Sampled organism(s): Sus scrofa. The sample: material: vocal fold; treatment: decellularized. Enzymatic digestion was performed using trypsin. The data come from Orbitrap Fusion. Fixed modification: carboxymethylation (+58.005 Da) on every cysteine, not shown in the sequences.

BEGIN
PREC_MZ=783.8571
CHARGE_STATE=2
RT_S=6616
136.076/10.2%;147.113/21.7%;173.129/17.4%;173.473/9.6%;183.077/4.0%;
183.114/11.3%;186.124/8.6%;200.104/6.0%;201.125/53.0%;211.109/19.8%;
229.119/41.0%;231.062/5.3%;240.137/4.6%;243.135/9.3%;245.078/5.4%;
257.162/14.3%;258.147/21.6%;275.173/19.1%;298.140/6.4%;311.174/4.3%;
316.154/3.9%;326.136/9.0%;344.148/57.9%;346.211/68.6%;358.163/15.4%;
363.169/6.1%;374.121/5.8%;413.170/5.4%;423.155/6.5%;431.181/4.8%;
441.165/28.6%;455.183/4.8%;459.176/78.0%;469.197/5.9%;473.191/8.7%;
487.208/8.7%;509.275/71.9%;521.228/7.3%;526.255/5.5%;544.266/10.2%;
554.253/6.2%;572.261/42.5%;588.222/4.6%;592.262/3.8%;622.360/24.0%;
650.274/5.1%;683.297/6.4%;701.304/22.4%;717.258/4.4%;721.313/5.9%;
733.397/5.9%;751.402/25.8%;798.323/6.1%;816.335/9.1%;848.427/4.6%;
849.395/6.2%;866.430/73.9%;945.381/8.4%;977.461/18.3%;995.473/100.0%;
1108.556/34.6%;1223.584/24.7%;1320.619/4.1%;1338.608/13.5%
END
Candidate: (fo)-SIDDLEDELYAQK
Estimated probability: 60%
Lower-ranked matches: S(fo)IDDLEDELYAQK (prob. 25%)
Peaks accounted for for the leading candidate: 136.076: Y immonium; 147.113: y1; 200.104: AQ internal; 201.125: a2; 211.109: b2-H2O; 229.119: b2; 231.062: DD internal; 243.135: LE internal; 245.078: ED internal; 257.162: y2-H2O; 258.147: y2-NH3; 275.173: y2; 316.154: a3; 326.136: b3-H2O; 344.148: b3; 346.211: y3; 358.163: DLE internal; 363.169: YAQ internal; 374.121: EDE internal; 431.181: a4; 441.165: b4-H2O; 459.176: b4; 473.191: DDLE internal; 487.208: LEDE internal; 509.275: y4; 521.228: DELY internal; 544.266: a5; 554.253: b5-H2O; 572.261: b5; 622.360: y5; 683.297: b6-H2O; 701.304: b6; 733.397: y6-H2O; 751.402: y6; 798.323: b7-H2O; 816.335: b7; 848.427: y7-H2O; 849.395: y7-NH3; 866.430: y7; 945.381: b8; 977.461: y8-H2O; 995.473: y8; 1108.556: y9; 1223.584: y10; 1338.608: y11